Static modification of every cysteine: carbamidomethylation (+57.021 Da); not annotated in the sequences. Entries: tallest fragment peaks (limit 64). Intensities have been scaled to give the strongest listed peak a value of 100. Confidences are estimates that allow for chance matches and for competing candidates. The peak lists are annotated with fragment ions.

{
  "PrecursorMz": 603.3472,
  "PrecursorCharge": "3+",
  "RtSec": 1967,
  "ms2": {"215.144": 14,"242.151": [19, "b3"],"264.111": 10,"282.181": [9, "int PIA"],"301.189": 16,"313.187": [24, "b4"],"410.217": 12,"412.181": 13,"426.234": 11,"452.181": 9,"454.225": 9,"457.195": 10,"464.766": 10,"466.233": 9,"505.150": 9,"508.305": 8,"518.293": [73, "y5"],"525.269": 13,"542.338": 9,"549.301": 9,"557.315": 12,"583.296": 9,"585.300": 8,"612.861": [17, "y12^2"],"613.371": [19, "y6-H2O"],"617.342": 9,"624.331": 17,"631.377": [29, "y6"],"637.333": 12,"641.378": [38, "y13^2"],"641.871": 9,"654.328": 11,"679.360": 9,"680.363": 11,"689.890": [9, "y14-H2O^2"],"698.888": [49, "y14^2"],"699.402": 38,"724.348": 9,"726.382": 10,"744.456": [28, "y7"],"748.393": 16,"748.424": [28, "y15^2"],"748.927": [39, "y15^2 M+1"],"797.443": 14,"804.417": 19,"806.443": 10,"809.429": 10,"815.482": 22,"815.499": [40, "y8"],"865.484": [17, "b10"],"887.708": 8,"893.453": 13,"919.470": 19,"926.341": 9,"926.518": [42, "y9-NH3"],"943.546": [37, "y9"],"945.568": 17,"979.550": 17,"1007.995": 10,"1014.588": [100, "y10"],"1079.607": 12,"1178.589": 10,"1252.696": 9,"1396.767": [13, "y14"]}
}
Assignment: AVAAVN[+0.9840]GPIAQALIGKDAK (0.98)
Modifications: deamidation on N6 | Chemical formula: C80H138N22O25 | Precursor error: -0.3 ppm | Cleavages seen: 11 of 18 | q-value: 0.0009 | From protein: Enolase (eno, P0A6Q1) | Location: 67-85 | Species: Escherichia coli | Neutral mass: 1807.020 Da

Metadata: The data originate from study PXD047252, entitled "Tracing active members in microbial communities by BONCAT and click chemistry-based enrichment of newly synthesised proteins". Species in the dataset: Saccharomyces cerevisiae and Escherichia coli str. K-12 substr. W3110. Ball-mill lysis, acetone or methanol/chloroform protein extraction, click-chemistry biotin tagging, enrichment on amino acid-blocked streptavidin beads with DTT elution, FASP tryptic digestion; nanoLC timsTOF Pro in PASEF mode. The sample: extract: newly synthesised protein eluate (amino acid-blocked streptavidin beads). Enzyme used for proteolysis: trypsin. For these measurements the instrument was Bruker Daltonics timsTOF series.